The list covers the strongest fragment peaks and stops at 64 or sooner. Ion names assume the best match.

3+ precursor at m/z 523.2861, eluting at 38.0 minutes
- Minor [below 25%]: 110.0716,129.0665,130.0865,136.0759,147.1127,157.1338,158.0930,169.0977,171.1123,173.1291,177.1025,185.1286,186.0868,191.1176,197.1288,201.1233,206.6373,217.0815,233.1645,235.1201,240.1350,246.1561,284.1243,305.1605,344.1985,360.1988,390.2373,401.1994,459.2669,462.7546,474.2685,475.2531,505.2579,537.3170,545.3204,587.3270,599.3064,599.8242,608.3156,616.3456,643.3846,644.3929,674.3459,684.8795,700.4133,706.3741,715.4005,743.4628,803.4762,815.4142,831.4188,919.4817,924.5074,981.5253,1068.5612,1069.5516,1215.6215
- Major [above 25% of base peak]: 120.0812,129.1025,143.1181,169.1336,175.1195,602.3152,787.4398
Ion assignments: 129.10 (a1+), 120.08 (imm F), 787.44 (y7+), 175.12 (y1+), 169.13 (internal PV-CO), 110.07 (imm H), 197.13 (internal PV), 700.41 (y6+), 608.32 (y11++), 587.33 (b5+), 173.13 (internal SL-CO), 1068.56 (y10+), 981.53 (b9+), 459.27 (y4+), 1215.62 (y11+), 360.20 (y3+), 201.12 (internal SL), 186.09 (internal NA), 706.37 (y13++), 924.51 (y8+), 158.09 (y1-NH3+), 462.75 (y8++), 599.31 (y11-H2O++), 246.16 (y2+), 344.20 (internal PVF)
Rank 1: (cam)-VPVFSGHSLQVNAR [likely, 65%]

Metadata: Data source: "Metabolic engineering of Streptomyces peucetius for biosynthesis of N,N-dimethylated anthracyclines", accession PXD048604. This sample is of Streptomyces peucetius subsp. caesius origin. For digestion, trypsin was used. Run on Q Exactive HF, fragmented with HCD.